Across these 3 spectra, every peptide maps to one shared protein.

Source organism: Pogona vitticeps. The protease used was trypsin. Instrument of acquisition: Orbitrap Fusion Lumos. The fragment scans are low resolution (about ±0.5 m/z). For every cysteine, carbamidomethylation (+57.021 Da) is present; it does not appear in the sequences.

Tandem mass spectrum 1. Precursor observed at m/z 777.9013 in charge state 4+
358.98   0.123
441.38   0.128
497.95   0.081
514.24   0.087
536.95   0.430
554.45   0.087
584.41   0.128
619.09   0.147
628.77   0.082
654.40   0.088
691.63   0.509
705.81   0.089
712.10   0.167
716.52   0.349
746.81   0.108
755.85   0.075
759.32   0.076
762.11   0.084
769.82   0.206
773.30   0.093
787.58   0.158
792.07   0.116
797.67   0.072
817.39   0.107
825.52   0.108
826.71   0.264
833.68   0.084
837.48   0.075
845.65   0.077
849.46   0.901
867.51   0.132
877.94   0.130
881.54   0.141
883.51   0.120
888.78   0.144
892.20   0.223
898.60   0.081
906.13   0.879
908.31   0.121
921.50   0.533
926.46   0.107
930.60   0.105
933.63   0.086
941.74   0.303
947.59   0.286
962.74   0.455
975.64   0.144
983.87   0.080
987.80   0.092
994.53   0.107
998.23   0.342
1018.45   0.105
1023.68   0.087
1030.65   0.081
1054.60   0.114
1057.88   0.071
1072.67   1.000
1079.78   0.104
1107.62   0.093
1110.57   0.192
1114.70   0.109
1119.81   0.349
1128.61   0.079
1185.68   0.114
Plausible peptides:
* AQRLDCHILEADCDILIPAASEKQLTK - 99%
Assigned peaks:
358.98   0.123 (none)
441.38   0.128 (b7++ or a4)
497.95   0.081 (b8++)
514.24   0.087 (none)
536.95   0.430 (y10++)
554.45   0.087 (b9++)
584.41   0.128 (b5)
619.09   0.147 (none)
628.77   0.082 (none)
654.40   0.088 (b11++)
691.63   0.509 (none)
705.81   0.089 (none)
712.10   0.167 (b12++ or b18+++)
716.52   0.349 (none)
746.81   0.108 (none)
755.85   0.075 (none)
759.32   0.076 (none)
762.11   0.084 (none)
769.82   0.206 (none)
773.30   0.093 (none)
787.58   0.158 (none)
792.07   0.116 (b13++)
797.67   0.072 (none)
817.39   0.107 (none)
825.52   0.108 (none)
826.71   0.264 (none)
833.68   0.084 (y7)
837.48   0.075 (none)
845.65   0.077 (none)
849.46   0.901 (b14++)
867.51   0.132 (none)
877.94   0.130 (none)
881.54   0.141 (b7)
883.51   0.120 (none)
888.78   0.144 (none)
892.20   0.223 (none)
898.60   0.081 (none)
906.13   0.879 (b15++)
908.31   0.121 (none)
921.50   0.533 (none)
926.46   0.107 (none)
930.60   0.105 (none)
933.63   0.086 (none)
941.74   0.303 (none)
947.59   0.286 (none)
962.74   0.455 (b16++)
975.64   0.144 (y9)
983.87   0.080 (none)
987.80   0.092 (none)
994.53   0.107 (b8)
998.23   0.342 (none)
1018.45   0.105 (none)
1023.68   0.087 (none)
1030.65   0.081 (none)
1054.60   0.114 (y10-H2O)
1057.88   0.071 (y19++)
1072.67   1.000 (y10)
1079.78   0.104 (none)
1107.62   0.093 (b9)
1110.57   0.192 (none)
1114.70   0.109 (y20++)
1119.81   0.349 (none)
1128.61   0.079 (none)
1185.68   0.114 (y11)

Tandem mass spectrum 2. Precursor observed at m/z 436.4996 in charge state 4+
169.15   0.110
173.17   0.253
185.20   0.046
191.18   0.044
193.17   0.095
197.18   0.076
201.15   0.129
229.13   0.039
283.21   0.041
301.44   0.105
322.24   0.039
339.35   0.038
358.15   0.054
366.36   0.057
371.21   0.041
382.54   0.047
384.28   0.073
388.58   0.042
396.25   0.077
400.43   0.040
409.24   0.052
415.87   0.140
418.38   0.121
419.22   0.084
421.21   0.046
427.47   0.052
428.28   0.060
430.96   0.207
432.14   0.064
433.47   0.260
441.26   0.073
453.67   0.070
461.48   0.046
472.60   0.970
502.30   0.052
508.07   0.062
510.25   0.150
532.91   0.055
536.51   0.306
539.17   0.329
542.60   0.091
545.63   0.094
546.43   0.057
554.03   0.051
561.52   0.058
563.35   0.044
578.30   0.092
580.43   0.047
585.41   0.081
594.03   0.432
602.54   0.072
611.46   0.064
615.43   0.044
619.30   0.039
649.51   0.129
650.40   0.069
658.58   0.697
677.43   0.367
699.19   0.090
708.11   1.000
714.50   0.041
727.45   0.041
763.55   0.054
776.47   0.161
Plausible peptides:
* GASIVEDKLVEGLRTR - 99%
Assigned peaks:
169.15   0.110 (none)
173.17   0.253 (none)
185.20   0.046 (none)
191.18   0.044 (none)
193.17   0.095 (none)
197.18   0.076 (none)
201.15   0.129 (none)
229.13   0.039 (none)
283.21   0.041 (none)
301.44   0.105 (none)
322.24   0.039 (none)
339.35   0.038 (none)
358.15   0.054 (none)
366.36   0.057 (none)
371.21   0.041 (none)
382.54   0.047 (none)
384.28   0.073 (none)
388.58   0.042 (none)
396.25   0.077 (none)
400.43   0.040 (none)
409.24   0.052 (none)
415.87   0.140 (y7++)
418.38   0.121 (none)
419.22   0.084 (none)
421.21   0.046 (none)
427.47   0.052 (none)
428.28   0.060 (b5)
430.96   0.207 (none)
432.14   0.064 (none)
433.47   0.260 (none)
441.26   0.073 (none)
453.67   0.070 (none)
461.48   0.046 (none)
472.60   0.970 (y8++ or y12+++)
502.30   0.052 (none)
508.07   0.062 (none)
510.25   0.150 (y13+++)
532.91   0.055 (none)
536.51   0.306 (y9++)
539.17   0.329 (y14+++)
542.60   0.091 (none)
545.63   0.094 (none)
546.43   0.057 (none)
554.03   0.051 (none)
561.52   0.058 (none)
563.35   0.044 (none)
578.30   0.092 (none)
580.43   0.047 (none)
585.41   0.081 (none)
594.03   0.432 (y10++)
602.54   0.072 (none)
611.46   0.064 (none)
615.43   0.044 (none)
619.30   0.039 (none)
649.51   0.129 (y11-H2O++)
650.40   0.069 (none)
658.58   0.697 (y11++)
677.43   0.367 (none)
699.19   0.090 (none)
708.11   1.000 (y12++)
714.50   0.041 (none)
727.45   0.041 (none)
763.55   0.054 (none)
776.47   0.161 (none)

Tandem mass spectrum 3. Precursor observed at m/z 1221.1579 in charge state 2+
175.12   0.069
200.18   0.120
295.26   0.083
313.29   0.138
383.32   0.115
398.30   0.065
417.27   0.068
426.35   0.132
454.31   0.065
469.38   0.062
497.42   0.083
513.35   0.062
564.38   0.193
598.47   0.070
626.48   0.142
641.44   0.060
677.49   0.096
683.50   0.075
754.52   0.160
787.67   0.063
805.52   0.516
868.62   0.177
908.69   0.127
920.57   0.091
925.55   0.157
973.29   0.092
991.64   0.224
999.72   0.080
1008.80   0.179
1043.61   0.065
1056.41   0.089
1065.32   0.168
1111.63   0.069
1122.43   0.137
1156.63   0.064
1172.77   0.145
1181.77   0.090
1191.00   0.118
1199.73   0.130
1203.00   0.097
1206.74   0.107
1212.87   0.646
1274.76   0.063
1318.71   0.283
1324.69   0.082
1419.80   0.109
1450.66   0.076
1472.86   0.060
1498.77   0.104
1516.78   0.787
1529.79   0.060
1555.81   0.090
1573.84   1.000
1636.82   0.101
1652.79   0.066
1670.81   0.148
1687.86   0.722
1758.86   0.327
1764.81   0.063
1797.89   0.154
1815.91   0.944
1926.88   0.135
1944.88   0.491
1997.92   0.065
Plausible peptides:
* AKIIAEGANGPTTPEADKIFLER - 99%
Assigned peaks:
175.12   0.069 (y1)
200.18   0.120 (b2)
295.26   0.083 (b3-H2O)
313.29   0.138 (b3)
383.32   0.115 (none)
398.30   0.065 (a4)
417.27   0.068 (y3)
426.35   0.132 (b4)
454.31   0.065 (none)
469.38   0.062 (a5)
497.42   0.083 (b5)
513.35   0.062 (none)
564.38   0.193 (y4)
598.47   0.070 (a6)
626.48   0.142 (b6)
641.44   0.060 (none)
677.49   0.096 (y5)
683.50   0.075 (b7)
754.52   0.160 (b8)
787.67   0.063 (none)
805.52   0.516 (y6)
868.62   0.177 (b9)
908.69   0.127 (y17++)
920.57   0.091 (y7)
925.55   0.157 (b10)
973.29   0.092 (y18++)
991.64   0.224 (y8)
999.72   0.080 (y19-H2O++)
1008.80   0.179 (y19++)
1043.61   0.065 (none)
1056.41   0.089 (none)
1065.32   0.168 (y20++)
1111.63   0.069 (none)
1122.43   0.137 (none)
1156.63   0.064 (none)
1172.77   0.145 (none)
1181.77   0.090 (none)
1191.00   0.118 (none)
1199.73   0.130 (y10-H2O)
1203.00   0.097 (none)
1206.74   0.107 (b13-H2O)
1212.87   0.646 (none)
1274.76   0.063 (none)
1318.71   0.283 (y11)
1324.69   0.082 (none)
1419.80   0.109 (y12)
1450.66   0.076 (b15)
1472.86   0.060 (none)
1498.77   0.104 (y13-H2O)
1516.78   0.787 (y13)
1529.79   0.060 (none)
1555.81   0.090 (y14-H2O)
1573.84   1.000 (y14)
1636.82   0.101 (b17)
1652.79   0.066 (none)
1670.81   0.148 (y15-NH3)
1687.86   0.722 (y15)
1758.86   0.327 (y16)
1764.81   0.063 (b18)
1797.89   0.154 (y17-H2O)
1815.91   0.944 (y17)
1926.88   0.135 (none)
1944.88   0.491 (y18)
1997.92   0.065 (y19-H2O)

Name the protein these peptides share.
Glutamate dehydrogenase 1, mitochondrial (GLUD1, A0A6J0ULL7).

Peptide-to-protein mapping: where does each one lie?
GASIVEDKLVEGLRTR (75-90), AQRLDCHILEADCDILIPAASEKQLTK (362-388), AKIIAEGANGPTTPEADKIFLER (396-418).

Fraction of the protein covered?
66 of its 556 residues (12%).